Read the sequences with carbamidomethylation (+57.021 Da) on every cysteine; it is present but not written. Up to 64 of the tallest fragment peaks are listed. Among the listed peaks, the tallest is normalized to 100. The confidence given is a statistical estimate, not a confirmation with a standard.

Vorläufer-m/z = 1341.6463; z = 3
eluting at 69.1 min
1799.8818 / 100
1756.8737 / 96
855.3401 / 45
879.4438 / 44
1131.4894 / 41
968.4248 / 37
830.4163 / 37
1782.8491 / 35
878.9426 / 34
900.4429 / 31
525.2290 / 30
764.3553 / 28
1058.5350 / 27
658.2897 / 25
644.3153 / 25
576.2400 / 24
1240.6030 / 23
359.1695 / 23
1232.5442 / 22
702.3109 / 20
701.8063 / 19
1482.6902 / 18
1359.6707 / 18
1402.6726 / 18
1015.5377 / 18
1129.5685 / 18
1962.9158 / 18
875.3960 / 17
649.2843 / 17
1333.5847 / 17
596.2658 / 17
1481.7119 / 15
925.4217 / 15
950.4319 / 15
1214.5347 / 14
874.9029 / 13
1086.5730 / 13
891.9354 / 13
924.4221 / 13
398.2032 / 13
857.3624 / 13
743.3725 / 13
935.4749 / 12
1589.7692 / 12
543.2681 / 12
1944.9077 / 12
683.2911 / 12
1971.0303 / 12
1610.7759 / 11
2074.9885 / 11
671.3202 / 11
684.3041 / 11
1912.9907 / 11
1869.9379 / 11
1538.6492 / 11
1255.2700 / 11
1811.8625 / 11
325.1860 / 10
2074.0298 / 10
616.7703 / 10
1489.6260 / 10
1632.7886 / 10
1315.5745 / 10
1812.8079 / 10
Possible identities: unknown
Measured neutral mass: 4021.917 Da

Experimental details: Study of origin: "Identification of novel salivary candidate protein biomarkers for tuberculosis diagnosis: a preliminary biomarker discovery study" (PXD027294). The sample was sourced from Homo sapiens. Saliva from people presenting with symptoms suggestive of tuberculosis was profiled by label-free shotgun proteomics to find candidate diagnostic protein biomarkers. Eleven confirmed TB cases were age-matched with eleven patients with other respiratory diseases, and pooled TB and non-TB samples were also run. Recorded for this sample: material: saliva. Protease for the digest: trypsin. Instrument used: Q Exactive. Fragmentation used: HCD.